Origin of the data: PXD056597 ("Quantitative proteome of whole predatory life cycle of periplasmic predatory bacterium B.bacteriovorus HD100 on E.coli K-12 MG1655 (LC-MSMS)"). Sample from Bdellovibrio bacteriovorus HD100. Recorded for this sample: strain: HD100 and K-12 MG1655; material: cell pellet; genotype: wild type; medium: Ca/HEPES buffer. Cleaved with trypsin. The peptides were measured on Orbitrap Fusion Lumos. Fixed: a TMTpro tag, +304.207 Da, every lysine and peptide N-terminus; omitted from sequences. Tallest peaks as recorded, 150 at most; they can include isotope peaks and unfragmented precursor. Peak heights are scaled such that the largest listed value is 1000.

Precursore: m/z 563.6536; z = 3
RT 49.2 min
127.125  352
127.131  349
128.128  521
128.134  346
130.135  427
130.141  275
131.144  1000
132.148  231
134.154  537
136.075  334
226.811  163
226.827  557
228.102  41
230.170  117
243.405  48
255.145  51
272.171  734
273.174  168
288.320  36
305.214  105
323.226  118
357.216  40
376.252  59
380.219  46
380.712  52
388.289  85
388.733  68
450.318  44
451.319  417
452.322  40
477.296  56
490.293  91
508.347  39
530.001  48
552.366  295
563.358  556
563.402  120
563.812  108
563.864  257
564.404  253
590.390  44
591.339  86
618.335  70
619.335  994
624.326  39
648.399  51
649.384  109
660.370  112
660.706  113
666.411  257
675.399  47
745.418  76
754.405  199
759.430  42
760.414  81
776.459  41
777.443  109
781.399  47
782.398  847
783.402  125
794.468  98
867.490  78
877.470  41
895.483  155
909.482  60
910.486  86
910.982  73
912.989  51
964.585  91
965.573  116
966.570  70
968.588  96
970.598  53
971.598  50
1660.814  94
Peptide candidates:
1. AGGEYLQNTK: 99%
Mods: only the fixed ones
Chemical formula: C62[13C]14H123N15[15N]4O23
Calculated monoisotopic mass: 1687.9390 Da
Share of listed intensity explained: 62%
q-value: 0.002
Taxon: Bdellovibrio bacteriovorus
Order taken from the database: none
What each peak is: 131.144 reporter ion, 619.335 b4, 782.398 b5, 134.154 reporter ion, 128.128 reporter ion, 130.135 reporter ion, 451.319 y1, 127.125 reporter ion, 127.131 reporter ion, 128.134 reporter ion, 136.075 Imm-Y, 552.366 y2, 130.141 reporter ion, 666.411 y3, 132.148 reporter ion, 754.405 a5, 895.483 b6, 783.402 b5 isotope, 777.443 y4-NH3, 649.384 y3-NH3, 305.214 intact tag, 794.468 y4, 490.293 b3, 591.339 a4, 867.490 a6, 388.733 y4-H2O^2, 376.252 b1, 648.399 y3-H2O, 776.459 y4-H2O, 877.470 b6-H2O, 452.322 y1 isotope